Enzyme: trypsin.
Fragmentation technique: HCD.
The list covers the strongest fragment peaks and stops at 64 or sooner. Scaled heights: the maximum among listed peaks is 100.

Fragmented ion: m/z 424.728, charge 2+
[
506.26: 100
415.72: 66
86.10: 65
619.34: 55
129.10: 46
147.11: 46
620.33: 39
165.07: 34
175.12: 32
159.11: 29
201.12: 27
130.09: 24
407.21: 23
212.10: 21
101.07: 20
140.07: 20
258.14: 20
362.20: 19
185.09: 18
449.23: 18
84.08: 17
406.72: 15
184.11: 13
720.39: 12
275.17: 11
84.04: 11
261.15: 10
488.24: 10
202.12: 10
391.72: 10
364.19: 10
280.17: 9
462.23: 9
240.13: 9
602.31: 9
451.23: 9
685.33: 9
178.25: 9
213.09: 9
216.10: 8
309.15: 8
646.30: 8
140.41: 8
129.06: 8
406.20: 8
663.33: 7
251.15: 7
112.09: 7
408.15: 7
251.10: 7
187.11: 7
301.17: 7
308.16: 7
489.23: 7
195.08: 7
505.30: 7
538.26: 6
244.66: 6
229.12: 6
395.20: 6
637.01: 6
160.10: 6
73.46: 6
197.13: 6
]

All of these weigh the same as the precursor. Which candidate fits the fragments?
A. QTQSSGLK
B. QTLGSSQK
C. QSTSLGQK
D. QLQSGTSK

The answer is B. In terms of matched b and y ions, the counts are 3 for A, 7 for B, 4 for C and 2 for D.

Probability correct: 0.99
Explained peaks:
- 506.26: y(5)+
- 415.72: precursor-H2O++
- 86.10: L/I immonium
- 619.34: y(6)+
- 129.10: y(1)-H2O+
- 147.11: y(1)+
- 130.09: y(1)-NH3+
- 212.10: b(2)-H2O+
- 101.07: a(1)+
- 258.14: y(2)-NH3+
- 362.20: y(3)+
- 449.23: y(4)+
- 84.08: K-NH3 immonium
- 720.39: y(7)+
- 275.17: y(2)+
- 84.04: Q-NH3 immonium
- 488.24: y(5)-H2O+
- 202.12: a(2)+
- 602.31: y(6)-NH3+
- 685.33: b(7)-NH3+
- 213.09: b(2)-NH3+
- 216.10: int SQ
- 301.17: y(6)-H2O++
- 489.23: y(5)-NH3+